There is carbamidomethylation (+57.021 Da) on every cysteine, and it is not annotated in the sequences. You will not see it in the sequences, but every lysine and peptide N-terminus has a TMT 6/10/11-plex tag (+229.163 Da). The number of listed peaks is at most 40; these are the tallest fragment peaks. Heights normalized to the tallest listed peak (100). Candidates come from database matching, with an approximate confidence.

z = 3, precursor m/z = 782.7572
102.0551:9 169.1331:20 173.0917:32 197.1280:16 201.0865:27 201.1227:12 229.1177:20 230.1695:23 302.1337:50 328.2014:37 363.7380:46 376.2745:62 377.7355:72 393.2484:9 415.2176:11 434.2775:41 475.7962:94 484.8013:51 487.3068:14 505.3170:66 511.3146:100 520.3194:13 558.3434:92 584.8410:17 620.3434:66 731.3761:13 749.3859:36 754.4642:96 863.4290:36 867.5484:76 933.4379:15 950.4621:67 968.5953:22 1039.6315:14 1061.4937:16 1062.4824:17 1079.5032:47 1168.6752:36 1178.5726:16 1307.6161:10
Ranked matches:
* LSQPVITAEVESNEDEK (confidence 99%)
Modified residues: only the fixed ones; Elemental formula: C95[13C]8H170N22[15N]2O37; Calculated monoisotopic mass: 2345.2368 Da; Mass error: +5.5 ppm; Intensity explained: 68%; Bonds covered: 13 of 16; Protein match: ATP-dependent helicase (DQK91_13335, A0A6P1ZEV6); Protein positions: 473-489; Measured neutral mass: 2345.250 Da; Order not shown by the fragments: L1-Q3, P4-V5
Fragment ions:
m/z 376.27: y1 +K
m/z 505.32: y2 +E
m/z 620.34: y3 +D
m/z 749.39: y4 +E
m/z 863.43: y5 +N
m/z 950.46: y6 +S
m/z 1079.50: y7 +E
m/z 1178.57: y8 +V
m/z 1307.62: y9 +E
m/z 558.34: b3 +LSQ
m/z 754.46: b5 +PV
m/z 867.55: b6 +I
m/z 968.60: b7 +T
m/z 1039.63: b8 +A
m/z 1168.68: b9 +E
m/z 487.31: y2-H2O
m/z 731.38: y4-H2O
m/z 933.44: y6-NH3
m/z 1061.49: y7-H2O
m/z 1062.48: y7-NH3
m/z 169.13: int(PV-CO)
m/z 173.09: int(TA)
m/z 197.13: int(PV)
m/z 201.09: int(AE)
m/z 201.12: int(EV-CO)
m/z 229.12: int(EV)
m/z 302.13: int(TAE)
m/z 415.22: int(ITAE)
m/z 102.06: E immonium
m/z 230.17: cleaved tag

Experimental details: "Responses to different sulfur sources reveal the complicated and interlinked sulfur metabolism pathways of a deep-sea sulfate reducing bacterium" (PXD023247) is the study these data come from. The sample comes from Oceanidesulfovibrio marinus. Experimental condition: run type: fraction series; strain: CS1; material: cells. Protein cleavage by trypsin. Acquisition: HCD on Q Exactive Plus.